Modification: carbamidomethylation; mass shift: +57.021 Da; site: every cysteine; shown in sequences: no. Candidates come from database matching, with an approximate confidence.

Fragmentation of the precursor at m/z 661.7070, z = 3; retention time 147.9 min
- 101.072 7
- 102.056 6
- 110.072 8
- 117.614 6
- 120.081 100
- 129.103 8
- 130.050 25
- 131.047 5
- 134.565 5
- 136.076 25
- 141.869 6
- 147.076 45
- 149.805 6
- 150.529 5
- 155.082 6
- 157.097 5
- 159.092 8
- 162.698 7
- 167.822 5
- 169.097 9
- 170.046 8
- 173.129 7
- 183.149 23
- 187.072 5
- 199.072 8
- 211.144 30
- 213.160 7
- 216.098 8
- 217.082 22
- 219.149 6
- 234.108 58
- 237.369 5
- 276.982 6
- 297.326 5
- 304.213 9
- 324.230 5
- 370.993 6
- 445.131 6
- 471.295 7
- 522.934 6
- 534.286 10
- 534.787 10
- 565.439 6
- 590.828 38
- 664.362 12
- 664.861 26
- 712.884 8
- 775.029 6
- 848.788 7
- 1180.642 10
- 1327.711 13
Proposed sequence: LLHYRPSAELFPIIVSQ (fairly high)
Modifications: none
Molecular formula: C94H147N23O24
Theoretical neutral mass: 1982.0989 Da
Precursor error: +0.1 ppm
Explained intensity: 70%
Bonds covered: 6 of 16
Precursor neutral mass: 1982.099 Da
Order not shown by the fragments: L1-E9, I13-V15
What each peak is:
147.076: y1
234.108: y2
534.286: b9++
1180.642: b10
590.828: b10++
1327.711: b11
664.362: b11++
712.884: b12++
130.050: y1-NH3
216.098: y2-H2O
217.082: y2-NH3
183.149: int(PI-CO)
211.144: int(PI)
213.160: int(IV)
324.230: int(PII)
471.295: int(LFPI)
101.072: imm. Q
102.056: imm. E
110.072: imm. H
120.081: imm. F
136.076: imm. Y
534.787: b9++ isotope

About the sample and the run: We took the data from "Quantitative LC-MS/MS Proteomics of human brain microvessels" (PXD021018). The sample originates from Homo sapiens. Experimental condition: material: brain microvessels; extract: tryptic peptides (FASP). Enzyme: trypsin. Run on Q Exactive HF, fragmented with HCD.